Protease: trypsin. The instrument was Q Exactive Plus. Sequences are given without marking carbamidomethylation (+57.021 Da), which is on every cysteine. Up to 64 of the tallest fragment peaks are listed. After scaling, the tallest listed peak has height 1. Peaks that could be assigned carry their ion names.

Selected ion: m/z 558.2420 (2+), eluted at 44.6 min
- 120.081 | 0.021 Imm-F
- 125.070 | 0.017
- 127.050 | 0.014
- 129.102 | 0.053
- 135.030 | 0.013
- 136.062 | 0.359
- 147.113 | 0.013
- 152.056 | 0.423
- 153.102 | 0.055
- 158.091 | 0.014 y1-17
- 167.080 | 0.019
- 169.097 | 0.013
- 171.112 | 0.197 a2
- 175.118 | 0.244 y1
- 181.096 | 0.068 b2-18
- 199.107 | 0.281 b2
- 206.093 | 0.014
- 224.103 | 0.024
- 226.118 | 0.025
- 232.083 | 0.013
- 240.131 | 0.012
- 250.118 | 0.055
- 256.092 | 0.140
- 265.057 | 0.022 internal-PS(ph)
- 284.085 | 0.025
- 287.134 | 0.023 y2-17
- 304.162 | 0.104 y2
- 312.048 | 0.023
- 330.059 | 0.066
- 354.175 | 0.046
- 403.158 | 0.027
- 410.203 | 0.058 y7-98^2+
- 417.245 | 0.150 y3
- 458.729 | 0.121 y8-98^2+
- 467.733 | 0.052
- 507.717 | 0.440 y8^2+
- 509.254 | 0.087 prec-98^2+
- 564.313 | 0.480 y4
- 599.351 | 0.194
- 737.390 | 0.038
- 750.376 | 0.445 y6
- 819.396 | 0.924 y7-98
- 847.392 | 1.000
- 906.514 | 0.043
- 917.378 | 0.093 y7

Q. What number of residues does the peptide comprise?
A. 9 residues in total.

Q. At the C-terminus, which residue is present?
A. Arginine, symbol R.

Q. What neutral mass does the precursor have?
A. Result 1114.469 Da; calc: (m/z − 1.00728) × 2.

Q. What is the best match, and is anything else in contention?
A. TPS(ph)GEFLER
Estimated confidence: near certain